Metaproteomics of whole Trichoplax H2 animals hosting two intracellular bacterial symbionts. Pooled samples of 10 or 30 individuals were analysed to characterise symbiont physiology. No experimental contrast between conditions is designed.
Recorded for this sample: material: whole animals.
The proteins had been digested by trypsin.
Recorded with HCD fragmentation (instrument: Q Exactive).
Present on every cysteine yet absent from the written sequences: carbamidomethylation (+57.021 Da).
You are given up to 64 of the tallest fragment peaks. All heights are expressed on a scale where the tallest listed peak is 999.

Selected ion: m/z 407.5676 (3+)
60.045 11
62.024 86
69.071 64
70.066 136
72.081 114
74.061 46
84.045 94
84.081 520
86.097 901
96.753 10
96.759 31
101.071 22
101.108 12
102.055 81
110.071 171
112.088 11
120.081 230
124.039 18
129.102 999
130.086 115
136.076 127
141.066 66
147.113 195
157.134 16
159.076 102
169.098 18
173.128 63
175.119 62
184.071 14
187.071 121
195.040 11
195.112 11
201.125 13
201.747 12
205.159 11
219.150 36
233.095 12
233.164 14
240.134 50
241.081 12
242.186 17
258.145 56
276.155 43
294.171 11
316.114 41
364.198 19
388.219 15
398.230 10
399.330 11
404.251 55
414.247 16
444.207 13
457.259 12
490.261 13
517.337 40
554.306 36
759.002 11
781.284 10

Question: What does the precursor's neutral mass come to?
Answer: The value is 1219.681 Da, the product of (m/z − 1.00728) and 3.

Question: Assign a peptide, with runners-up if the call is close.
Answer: IKGEEFIKEK (confidence 99%)

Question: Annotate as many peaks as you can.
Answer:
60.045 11 n/a
62.024 86 n/a
69.071 64 n/a
70.066 136 n/a
72.081 114 n/a
74.061 46 y(1)^2
84.045 94 E-H2O immonium
84.081 520 K-NH3 immonium
86.097 901 L/I immonium
96.753 10 n/a
96.759 31 n/a
101.071 22 n/a
101.108 12 K immonium
102.055 81 E immonium
110.071 171 n/a
112.088 11 n/a
120.081 230 F immonium
124.039 18 n/a
129.102 999 y(1)-H2O
130.086 115 y(1)-NH3
136.076 127 n/a
141.066 66 n/a
147.113 195 y(1)
157.134 16 n/a
159.076 102 n/a
169.098 18 n/a
173.128 63 n/a
175.119 62 n/a
184.071 14 n/a
187.071 121 n/a
195.040 11 n/a
195.112 11 n/a
201.125 13 n/a
201.747 12 n/a
205.159 11 n/a
219.150 36 n/a
233.095 12 n/a
233.164 14 n/a
240.134 50 n/a
241.081 12 n/a
242.186 17 b(2)
258.145 56 y(2)-H2O
276.155 43 y(2)
294.171 11 n/a
316.114 41 GEE internal
364.198 19 n/a
388.219 15 y(6)-H2O^2
398.230 10 n/a
399.330 11 n/a
404.251 55 y(3)
414.247 16 n/a
444.207 13 KGEE internal
457.259 12 n/a
490.261 13 y(8)^2
517.337 40 y(4)
554.306 36 y(9)^2
759.002 11 n/a
781.284 10 n/a

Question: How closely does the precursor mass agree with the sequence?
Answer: The error is -0.2 ppm relative to the theoretical m/z of 407.5677.

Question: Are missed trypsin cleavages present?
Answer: Yes: after K2 and K8 (2 in all).

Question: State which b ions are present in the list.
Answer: b2.

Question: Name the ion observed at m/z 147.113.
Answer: m/z 147.113 is identified as y(1), representing the last residue (K), charge 1+.